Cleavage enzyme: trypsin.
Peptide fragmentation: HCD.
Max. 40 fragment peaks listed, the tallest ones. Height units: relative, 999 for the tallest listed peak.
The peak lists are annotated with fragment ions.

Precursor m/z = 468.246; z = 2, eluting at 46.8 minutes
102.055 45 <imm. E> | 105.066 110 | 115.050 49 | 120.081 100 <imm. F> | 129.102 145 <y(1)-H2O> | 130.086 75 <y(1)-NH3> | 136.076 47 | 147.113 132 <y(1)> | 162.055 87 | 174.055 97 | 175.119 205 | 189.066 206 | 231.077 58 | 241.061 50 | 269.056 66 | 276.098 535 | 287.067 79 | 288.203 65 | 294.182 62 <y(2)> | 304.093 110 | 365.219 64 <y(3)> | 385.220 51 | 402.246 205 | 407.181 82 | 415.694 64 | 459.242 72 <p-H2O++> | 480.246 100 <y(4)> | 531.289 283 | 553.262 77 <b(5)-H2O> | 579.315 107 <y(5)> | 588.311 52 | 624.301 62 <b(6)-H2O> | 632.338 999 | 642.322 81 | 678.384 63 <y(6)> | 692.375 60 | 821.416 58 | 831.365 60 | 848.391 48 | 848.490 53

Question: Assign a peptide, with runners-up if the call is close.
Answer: {"QEVVDAFK": 0.99}